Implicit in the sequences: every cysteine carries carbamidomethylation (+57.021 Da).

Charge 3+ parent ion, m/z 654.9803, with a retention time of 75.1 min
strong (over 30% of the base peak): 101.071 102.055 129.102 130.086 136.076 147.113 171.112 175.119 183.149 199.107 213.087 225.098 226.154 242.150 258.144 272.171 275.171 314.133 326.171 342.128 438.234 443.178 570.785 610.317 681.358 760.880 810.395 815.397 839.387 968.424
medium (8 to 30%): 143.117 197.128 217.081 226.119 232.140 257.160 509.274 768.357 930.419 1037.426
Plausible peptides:
  TPDEPKINEEEATAYQK, 99%
Monoisotopic mass: 1961.9218 Da; Bonds covered: 10 of 16; Observed mass: 1961.919 Da; Residues the ladder does not order: T1-P2, P5-E10
Annotation:
- immonium Q, 101.07
- immonium E, 102.06
- y1-H2O, 129.10
- y1-NH3, 130.09
- immonium Y, 136.08
- y1, 147.11
- a2, 171.11
- b2, 199.11
- y2-H2O, 257.16
- y2-NH3, 258.14
- y2, 275.17
- b3, 314.13
- internal PDE, 342.13
- y3, 438.23
- b4, 443.18
- y4, 509.27
- y5, 610.32
- y6, 681.36
- y13++, 760.88
- y7, 810.40

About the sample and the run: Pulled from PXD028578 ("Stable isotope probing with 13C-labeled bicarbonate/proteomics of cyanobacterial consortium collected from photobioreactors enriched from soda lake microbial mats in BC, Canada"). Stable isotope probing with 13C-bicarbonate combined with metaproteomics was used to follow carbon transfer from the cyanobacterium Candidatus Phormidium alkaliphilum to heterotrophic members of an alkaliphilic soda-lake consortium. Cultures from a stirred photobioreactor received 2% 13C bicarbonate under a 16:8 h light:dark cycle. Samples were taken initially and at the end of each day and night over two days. Digestion was done with trypsin. Note that the data were acquired on Q Exactive with HCD fragmentation.